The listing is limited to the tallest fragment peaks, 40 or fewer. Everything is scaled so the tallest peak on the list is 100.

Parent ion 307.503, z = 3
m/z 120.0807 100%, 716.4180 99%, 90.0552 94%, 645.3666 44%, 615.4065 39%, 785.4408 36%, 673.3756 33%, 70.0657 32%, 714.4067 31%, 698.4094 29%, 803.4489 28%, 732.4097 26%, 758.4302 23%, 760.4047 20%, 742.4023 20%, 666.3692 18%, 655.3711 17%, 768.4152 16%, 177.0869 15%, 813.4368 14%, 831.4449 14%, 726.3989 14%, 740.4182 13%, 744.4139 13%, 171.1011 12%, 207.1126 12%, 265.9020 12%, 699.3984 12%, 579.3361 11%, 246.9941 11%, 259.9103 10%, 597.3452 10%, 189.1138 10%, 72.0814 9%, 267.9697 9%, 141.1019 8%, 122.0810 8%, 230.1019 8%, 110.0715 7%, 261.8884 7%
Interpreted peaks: 90.06 y1 +A | 177.09 y2 +S | 597.35 b6 | 744.41 b7 +F | 831.44 b8 +S | 579.34 b6-H2O | 726.40 b7-H2O | 813.44 b8-H2O | 141.10 a2 | 716.42 a7 | 803.45 a8 | 673.38 PRKGSF internal | 70.07 P immonium | 120.08 F immonium
What it could be:
  APRKGSFSA (strong, 90%)
PTMs: none | Formula: C40H65N13O12 | Theoretical neutral mass: 919.4876 Da | Explained intensity: 51% | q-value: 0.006 | Protein match: Cullin-4A (CUL4A, Q13619) | Protein positions: 5-13 | Organism: Homo sapiens | Residues the ladder does not order: A1-S6

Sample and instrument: The sample material stems from Homo sapiens. The sample: extract: MHC class I immunoprecipitated peptides. A protease was not used on the sample before the peptides were measured. Instrument = orbitrap.